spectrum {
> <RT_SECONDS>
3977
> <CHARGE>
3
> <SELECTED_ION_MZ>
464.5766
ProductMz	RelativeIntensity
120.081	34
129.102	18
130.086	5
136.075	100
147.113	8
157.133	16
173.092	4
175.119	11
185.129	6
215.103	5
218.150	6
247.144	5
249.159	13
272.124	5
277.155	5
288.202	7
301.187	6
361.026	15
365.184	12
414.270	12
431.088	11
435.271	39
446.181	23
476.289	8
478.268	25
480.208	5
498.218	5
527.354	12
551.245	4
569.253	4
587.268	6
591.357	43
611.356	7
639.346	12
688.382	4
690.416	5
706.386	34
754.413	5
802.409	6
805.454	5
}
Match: Q[+0.9840]AVDTAVDGVFIR
How sure: 95%
Chemical formula: C61H98N16O21
Theoretical neutral mass: 1390.7092 Da
Precursor error: -0.9 ppm
Backbone bonds with an ion: 6 of 12
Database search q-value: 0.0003
Ion assignments:
- immonium F, 120.081
- a2+, 173.092
- y1+, 175.119
- VDG internal, 272.124
- y2+, 288.202
- y3+, 435.271
- b5-H2O+, 498.218
- b6-H2O+, 569.253
- b6+, 587.268
- y5+, 591.357
- y6-H2O+, 688.382
- y6+, 706.386
- y7+, 805.454

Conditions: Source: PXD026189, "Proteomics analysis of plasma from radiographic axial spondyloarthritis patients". organism=Homo sapiens. Sample details: material: depleted plasma; treatment: adalimumab; clinical group: axial spondyloarthritis, non-responder. Enzymatic digestion was performed using trypsin. Tandem mass spectra were obtained on Q Exactive HF.